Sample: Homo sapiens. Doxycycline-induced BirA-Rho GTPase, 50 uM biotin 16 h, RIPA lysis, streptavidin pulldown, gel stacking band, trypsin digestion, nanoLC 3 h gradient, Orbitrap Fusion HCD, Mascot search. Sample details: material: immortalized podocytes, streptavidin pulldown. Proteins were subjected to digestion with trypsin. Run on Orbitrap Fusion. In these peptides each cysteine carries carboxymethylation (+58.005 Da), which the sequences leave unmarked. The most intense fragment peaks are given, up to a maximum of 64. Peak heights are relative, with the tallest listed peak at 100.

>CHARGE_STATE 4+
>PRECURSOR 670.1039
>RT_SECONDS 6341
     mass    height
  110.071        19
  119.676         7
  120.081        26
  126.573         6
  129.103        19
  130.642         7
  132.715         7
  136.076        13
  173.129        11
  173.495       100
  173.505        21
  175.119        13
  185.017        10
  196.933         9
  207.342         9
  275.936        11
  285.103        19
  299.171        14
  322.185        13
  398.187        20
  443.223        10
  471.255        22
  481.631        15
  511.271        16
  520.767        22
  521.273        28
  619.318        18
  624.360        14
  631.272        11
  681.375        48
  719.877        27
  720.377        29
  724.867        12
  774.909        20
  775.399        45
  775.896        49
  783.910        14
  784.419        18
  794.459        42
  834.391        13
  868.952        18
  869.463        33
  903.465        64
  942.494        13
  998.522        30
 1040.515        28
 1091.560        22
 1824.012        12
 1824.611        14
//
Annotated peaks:
* 175.12 = y1 +R
* 619.32 = y5
* 903.47 = y8 +GNL
* 1040.52 = y9 +H
* 520.77 = y9(2+)
* 719.88 = y13(2+)
* 783.91 = y14(2+) +Q
* 868.95 = y16(2+) +GL
* 285.10 = b2 +M[Oxidation]H
* 398.19 = b3 +I
* 511.27 = b4 +L
* 624.36 = b5 +L
* 681.38 = b6 +G
* 794.46 = b7 +L
* 471.26 = b8(2+) +M[Oxidation]
* 998.52 = b9 +G
* 443.22 = y8-18(2+)
* 774.91 = y14-18(2+)
* 775.40 = y14-17(2+)
* 299.17 = GLQ internal
* 110.07 = Imm-H
* 521.27 = y9(2+) iso1
* 720.38 = y13(2+) iso1
* 775.90 = y14-17(2+) iso1
Assignment: M[Oxidation]HILLGLM[Oxidation]GLQVGELHGNLSQTQR
P(correct): 0.99
Mass error: +0.9 ppm
Bond coverage: 14 of 23
Protein match: Probable ATP-dependent RNA helicase DDX27 (DDX27, Q96GQ7)
Residues: 448-471
Organism: Homo sapiens
Neutral mass: 2676.386 Da
Order taken from the database: M1-H2, V12-L15, G17-L19, S20-Q23